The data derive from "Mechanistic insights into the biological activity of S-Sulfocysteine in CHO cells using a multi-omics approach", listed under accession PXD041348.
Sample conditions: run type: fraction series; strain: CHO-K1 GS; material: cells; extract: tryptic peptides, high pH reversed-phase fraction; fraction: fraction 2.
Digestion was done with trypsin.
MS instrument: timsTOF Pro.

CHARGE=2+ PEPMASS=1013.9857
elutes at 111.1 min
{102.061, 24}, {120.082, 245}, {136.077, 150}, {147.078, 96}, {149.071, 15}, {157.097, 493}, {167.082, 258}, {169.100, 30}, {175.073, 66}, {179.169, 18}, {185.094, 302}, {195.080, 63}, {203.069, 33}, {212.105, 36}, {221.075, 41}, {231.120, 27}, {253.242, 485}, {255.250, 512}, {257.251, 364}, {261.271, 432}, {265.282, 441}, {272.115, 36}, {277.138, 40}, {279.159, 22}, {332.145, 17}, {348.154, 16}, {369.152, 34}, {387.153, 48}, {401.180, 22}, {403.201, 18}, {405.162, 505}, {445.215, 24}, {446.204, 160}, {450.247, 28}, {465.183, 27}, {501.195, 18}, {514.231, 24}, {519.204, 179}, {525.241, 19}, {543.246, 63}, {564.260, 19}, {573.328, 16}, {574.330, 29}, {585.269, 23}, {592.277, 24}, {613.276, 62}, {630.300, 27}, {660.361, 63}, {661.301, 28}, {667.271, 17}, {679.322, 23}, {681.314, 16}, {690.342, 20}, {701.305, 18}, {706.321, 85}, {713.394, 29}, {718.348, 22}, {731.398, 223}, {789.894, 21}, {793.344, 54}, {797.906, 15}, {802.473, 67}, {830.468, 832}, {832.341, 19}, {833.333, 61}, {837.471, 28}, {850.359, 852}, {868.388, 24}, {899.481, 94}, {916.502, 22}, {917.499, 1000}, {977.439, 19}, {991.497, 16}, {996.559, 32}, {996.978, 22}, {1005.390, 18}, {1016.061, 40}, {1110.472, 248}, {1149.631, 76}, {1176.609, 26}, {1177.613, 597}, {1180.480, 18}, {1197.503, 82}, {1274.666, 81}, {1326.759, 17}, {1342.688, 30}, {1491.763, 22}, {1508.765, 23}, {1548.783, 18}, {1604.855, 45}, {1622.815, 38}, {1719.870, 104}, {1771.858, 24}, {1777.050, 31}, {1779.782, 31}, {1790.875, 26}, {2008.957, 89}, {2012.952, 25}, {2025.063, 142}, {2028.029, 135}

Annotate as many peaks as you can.
120.082 -> F immonium; 136.077 -> Y immonium; 221.075 -> y2; 348.154 -> int. SPY; 387.153 -> y4-H2O; 405.162 -> y4; 446.204 -> int. PSFN; 501.195 -> y5-H2O; 519.204 -> y5; 573.328 -> b4; 592.277 -> int. PYPSF; 660.361 -> b5; 706.321 -> int. PYPSFN; 713.394 -> b6-H2O; 731.398 -> b6; 802.473 -> a7; 830.468 -> b7; 832.341 -> y8-H2O; 833.333 -> y8-NH3; 850.359 -> y8; 899.481 -> b8-H2O; 917.499 -> b8; 1110.472 -> y10; 1177.613 -> b10; 1180.480 -> y11-NH3; 1197.503 -> y11; 1274.666 -> b11; 1508.765 -> b13; 1622.815 -> b14; 1719.870 -> b15

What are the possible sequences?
{"[+304.2071]-GGPGSAVSPYPSFNPSSD": "99%"}

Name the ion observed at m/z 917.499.
At m/z 917.499: b8, corresponding to the first 8 residues (GGPGSAVS), charge 1+.